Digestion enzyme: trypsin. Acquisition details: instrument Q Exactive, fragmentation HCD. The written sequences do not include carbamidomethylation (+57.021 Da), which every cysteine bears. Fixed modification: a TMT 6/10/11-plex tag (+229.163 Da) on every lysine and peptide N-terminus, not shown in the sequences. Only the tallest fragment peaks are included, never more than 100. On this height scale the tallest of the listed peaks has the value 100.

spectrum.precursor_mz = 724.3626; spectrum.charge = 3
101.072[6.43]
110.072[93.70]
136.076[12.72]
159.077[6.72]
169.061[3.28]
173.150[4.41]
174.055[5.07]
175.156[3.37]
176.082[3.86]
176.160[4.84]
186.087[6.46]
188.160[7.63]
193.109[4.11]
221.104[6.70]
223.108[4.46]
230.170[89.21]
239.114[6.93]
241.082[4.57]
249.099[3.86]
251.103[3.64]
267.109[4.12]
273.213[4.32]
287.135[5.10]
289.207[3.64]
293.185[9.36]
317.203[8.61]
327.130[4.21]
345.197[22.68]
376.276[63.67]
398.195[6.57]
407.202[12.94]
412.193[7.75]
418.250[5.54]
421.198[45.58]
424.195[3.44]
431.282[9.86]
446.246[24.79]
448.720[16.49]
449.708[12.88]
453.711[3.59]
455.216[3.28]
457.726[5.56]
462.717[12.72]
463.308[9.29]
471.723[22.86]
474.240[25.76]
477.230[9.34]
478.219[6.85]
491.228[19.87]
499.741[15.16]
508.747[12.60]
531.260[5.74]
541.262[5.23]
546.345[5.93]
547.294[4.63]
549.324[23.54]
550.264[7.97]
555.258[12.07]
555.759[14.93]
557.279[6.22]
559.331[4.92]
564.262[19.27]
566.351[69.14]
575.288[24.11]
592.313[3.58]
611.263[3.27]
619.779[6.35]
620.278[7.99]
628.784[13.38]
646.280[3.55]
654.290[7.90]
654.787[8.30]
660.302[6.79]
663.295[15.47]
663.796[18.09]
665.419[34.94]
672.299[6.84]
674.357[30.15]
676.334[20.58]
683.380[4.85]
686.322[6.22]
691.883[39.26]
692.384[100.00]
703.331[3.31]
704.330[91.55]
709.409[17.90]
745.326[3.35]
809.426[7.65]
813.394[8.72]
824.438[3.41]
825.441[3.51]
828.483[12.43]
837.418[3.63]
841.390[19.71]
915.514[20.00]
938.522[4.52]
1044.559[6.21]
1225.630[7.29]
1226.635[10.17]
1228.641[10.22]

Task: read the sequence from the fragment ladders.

The precursor appears at m/z 724.3626 with charge 3+; its neutral mass is 2170.066 Da.

Starting from water plus a proton (19.018), the y series reads from the C-terminus:
y1 376.276: +357.258 = K(+229.16)
y2 566.351: +190.075 = W(+3.99)
y3 665.419: +99.068 = V
y4 828.483: +163.064 = Y
y5 915.514: +87.031 = S
y6 1044.559: +129.045 = E
Between the last y ion and the whole peptide (MH+): 1126.51 = residues not identified by this step

b-ion series, N-terminus onward, starting at 1.007 (a proton):
b1 345.197: +344.190 = D with the terminal +229.16
b2 474.240: +129.043 = E
b3 575.288: +101.048 = T
b4 704.330: +129.042 = E
b5 841.390: +137.060 = H

b 841.390 plus y 1044.559 differs from the neutral mass plus two protons by 286.13 = residues not identified by this step

Putting the steps together: DETEH[286.13 Da]ESYVW(+3.99)K. This is not a full sequence.

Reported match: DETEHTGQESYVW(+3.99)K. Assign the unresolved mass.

The gap of 286.13 is TGQ, calculated 286.128.
Total: 2170.058 Da calculated, 2170.066 Da from the precursor.

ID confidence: 90%
Peak identities:
110.072 → H immonium
704.330 → b(4)
230.170 → whole tag
566.351 → y(2)
376.276 → y(1)
421.198 → b(5)^2
665.419 → y(3)
474.240 → b(2)
446.246 → a(2)
575.288 → b(3)
549.324 → y(2)-NH3
471.723 → b(6)^2
345.197 → b(1)
676.334 → a(4)
915.514 → y(5)
491.228 → b(7)-H2O^2
841.390 → b(5)
564.262 → b(8)^2
663.796 → b(10)-H2O^2+i
663.295 → b(10)-H2O^2
555.759 → b(8)-H2O^2+i
628.784 → b(9)^2
136.076 → Y immonium
462.717 → b(6)-H2O^2
828.483 → y(4)
555.258 → b(8)-H2O^2
813.394 → a(5)
317.203 → a(1)
620.278 → b(9)-H2O^2+i
412.193 → b(5)-H2O^2
239.114 → internal HT
672.299 → b(10)^2
159.077 → internal TG
221.104 → internal HT-H2O
186.087 → internal GQ
101.072 → Q immonium
619.779 → b(9)-H2O^2
557.279 → b(3)-H2O
686.322 → b(4)-H2O
1044.559 → y(6)
287.135 → internal TGQ
547.294 → a(3)
223.108 → internal SY-CO
267.109 → internal EH
249.099 → internal EH-H2O
251.103 → internal SY
424.195 → internal HTGQ